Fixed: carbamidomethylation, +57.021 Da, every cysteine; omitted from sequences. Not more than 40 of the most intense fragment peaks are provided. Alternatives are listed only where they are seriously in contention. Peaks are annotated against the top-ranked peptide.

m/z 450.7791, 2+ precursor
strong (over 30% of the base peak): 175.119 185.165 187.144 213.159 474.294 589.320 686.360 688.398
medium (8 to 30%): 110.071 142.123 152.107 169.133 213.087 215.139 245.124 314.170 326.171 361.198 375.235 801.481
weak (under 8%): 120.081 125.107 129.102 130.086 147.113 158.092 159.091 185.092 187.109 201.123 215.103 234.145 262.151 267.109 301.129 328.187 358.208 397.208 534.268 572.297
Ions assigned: {"175.119": "y1 +R", "262.151": "y2 +S", "375.235": "y3 +L", "688.398": "y6 +VDV", "801.481": "y7 +L", "213.159": "b2 +VL", "158.092": "y1-NH3", "245.124": "y2-NH3", "358.208": "y3-NH3", "572.297": "y5-NH3", "185.165": "a2", "187.109": "internal-VD-CO", "201.123": "internal-LS", "215.103": "internal-VD", "314.170": "internal-VDV", "328.187": "internal-LVD"}
Peptide: VLVDVLSR
ID confidence: confident, 99%
Formula: C40H73N11O12 | Bond coverage: 5 of 7 | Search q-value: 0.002 | Precursor neutral mass: 899.544 Da

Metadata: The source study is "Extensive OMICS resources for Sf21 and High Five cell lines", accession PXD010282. Species listed for the study: Spodoptera frugiperda and Trichoplusia ni. Proteogenomic resource study building genome assemblies and gene predictions for the insect cell lines Sf21 (Spodoptera frugiperda) and High Five (Trichoplusia ni). Deep proteomes of each cell line were acquired to validate predicted genes; there is no experimental treatment. Proteins were cut into peptides with trypsin. Processing: isotope clusters collapsed and converted to charge 1; other peaks left as measured.